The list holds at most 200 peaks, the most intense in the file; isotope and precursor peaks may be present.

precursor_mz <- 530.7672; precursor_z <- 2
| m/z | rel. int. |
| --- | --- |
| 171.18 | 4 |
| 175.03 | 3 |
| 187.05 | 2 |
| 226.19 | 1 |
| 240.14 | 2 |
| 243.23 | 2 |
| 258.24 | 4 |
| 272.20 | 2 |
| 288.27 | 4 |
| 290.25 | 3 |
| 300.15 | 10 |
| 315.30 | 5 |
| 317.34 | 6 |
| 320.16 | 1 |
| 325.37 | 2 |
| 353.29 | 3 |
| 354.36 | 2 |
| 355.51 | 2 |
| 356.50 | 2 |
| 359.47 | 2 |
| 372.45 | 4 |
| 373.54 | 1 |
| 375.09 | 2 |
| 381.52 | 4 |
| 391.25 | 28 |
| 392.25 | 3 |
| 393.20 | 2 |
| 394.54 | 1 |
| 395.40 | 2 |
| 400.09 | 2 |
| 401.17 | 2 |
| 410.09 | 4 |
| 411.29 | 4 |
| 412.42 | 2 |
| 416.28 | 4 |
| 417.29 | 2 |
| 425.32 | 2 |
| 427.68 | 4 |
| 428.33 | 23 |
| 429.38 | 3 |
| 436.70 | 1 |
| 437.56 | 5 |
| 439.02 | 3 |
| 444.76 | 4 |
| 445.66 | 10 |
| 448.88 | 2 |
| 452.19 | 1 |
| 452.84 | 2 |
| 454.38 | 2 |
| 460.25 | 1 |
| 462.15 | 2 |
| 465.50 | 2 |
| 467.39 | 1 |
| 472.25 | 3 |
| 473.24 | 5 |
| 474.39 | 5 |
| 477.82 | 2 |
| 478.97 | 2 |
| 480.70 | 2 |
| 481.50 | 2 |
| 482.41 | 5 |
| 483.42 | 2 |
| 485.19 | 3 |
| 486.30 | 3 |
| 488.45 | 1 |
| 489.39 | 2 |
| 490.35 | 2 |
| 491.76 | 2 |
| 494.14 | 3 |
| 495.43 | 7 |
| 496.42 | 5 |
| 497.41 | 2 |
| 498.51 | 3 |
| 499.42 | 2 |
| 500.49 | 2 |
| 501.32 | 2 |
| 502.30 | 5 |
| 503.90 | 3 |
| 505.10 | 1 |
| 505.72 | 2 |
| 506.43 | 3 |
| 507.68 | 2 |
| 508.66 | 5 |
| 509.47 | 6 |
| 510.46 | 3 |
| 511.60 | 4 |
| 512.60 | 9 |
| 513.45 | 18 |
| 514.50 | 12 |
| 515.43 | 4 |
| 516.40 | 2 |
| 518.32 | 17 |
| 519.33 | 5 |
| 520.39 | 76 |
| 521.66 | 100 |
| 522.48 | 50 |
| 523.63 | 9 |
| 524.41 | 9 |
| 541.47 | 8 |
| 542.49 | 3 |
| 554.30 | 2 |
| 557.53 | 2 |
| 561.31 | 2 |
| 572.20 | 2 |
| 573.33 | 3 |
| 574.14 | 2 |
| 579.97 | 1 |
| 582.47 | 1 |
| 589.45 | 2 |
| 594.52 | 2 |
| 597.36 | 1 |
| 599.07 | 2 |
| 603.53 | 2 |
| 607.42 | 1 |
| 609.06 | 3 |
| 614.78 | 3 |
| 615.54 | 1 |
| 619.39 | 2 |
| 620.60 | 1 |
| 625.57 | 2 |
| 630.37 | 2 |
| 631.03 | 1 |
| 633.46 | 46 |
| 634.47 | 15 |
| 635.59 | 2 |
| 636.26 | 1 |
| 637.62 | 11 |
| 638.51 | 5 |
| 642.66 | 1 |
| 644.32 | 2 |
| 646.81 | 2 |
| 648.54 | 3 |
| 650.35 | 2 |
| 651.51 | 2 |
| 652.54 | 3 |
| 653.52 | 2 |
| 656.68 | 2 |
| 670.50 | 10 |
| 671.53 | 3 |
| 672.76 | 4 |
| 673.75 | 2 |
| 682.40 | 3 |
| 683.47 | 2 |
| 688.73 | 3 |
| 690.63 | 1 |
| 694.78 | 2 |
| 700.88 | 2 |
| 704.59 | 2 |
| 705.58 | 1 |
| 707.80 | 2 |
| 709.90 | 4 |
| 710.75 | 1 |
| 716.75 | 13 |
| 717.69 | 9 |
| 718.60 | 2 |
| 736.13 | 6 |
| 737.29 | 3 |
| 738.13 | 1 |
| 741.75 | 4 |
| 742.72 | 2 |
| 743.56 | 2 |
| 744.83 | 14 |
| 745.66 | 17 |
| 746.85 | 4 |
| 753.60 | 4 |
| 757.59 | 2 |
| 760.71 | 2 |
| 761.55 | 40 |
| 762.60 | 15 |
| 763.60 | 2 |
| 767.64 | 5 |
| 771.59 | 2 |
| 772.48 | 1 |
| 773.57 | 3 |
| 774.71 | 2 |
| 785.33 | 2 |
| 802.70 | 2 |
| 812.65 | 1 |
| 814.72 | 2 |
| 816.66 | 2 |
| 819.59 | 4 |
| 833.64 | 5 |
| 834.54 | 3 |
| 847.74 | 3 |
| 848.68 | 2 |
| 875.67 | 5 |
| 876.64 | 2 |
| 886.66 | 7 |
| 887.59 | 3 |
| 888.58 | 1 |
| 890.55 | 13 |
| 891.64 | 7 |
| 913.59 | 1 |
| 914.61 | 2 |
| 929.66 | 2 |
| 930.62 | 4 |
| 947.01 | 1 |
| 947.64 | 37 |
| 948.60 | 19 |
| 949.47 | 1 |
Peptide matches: {"IGEQIETDR": "99%"}
Modified residues: none | Molecular formula: C43H73N13O18 | Precursor mass error: +0.2 ppm | Explained intensity: 44% | Measured neutral mass: 1059.520 Da
Assigned peaks: 290.25 [y2], 391.25 [y3], 520.39 [y4], 633.46 [y5], 761.55 [y6], 890.55 [y7], 947.64 [y8], 171.18 [b2], 300.15 [b3], 428.33 [b4], 541.47 [b5], 670.50 [b6], 513.45 [a5], 521.66 [parent-H2O++], 392.25 [y3 isotope], 429.38 [b4 isotope], 542.49 [b5 isotope], 634.47 [y5 isotope], 671.53 [b6 isotope], 762.60 [y6 isotope], 891.64 [y7 isotope], 948.60 [y8 isotope]

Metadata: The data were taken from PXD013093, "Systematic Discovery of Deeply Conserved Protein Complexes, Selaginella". Sample origin: Selaginella moellendorffii. Sample details: run type: fraction series; material: green tissue; extract: native protein extract, size exclusion chromatography; fraction: SEC fraction 04. Protease for the digest: trypsin. Spectra from Orbitrap Fusion Lumos. Low-resolution MS/MS; allow 0.5 m/z on fragment masses.